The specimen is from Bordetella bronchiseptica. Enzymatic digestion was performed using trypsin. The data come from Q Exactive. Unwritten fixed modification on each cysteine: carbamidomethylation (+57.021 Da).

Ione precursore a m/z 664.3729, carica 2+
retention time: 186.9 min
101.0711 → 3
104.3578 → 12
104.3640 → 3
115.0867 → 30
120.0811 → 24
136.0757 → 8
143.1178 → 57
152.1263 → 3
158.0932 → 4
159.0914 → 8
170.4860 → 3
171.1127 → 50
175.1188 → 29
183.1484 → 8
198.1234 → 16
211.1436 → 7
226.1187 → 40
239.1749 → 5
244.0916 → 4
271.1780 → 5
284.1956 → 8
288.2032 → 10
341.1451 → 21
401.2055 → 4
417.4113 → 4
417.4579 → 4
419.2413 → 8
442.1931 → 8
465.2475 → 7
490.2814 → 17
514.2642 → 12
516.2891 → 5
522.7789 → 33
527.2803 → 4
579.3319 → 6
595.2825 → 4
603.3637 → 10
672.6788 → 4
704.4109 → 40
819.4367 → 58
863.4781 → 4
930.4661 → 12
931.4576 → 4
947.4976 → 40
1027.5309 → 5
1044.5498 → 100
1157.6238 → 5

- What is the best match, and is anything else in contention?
  - GILPQDTLAMLR: almost certain, 99%

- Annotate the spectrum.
  * 1044.5498 = y(9)
* 819.4367 = y(7)
* 143.1178 = a(2)
* 171.1127 = b(2)
* 704.4109 = y(6)
* 226.1187 = PQ internal
* 947.4976 = y(8)
* 522.7789 = y(9) 2+
* 175.1188 = y(1)
* 341.1451 = PQD internal
* 490.2814 = y(4)
* 198.1234 = PQ-CO internal
* 514.2642 = y(9)-NH3 2+
* 930.4661 = y(8)-NH3
* 603.3637 = y(5)
* 288.2032 = y(2)
* 442.1931 = PQDT internal
* 183.1484 = LP-CO internal
* 419.2413 = y(3)
* 284.1956 = b(3)
* 465.2475 = y(8)-H2O 2+
* 211.1436 = LP internal
* 271.1780 = y(2)-NH3
* 1157.6238 = y(10)
* 1027.5309 = y(9)-NH3
* 158.0932 = y(1)-NH3
* 401.2055 = DTLA internal
* 244.0916 = QD internal
* 101.0711 = imm. Q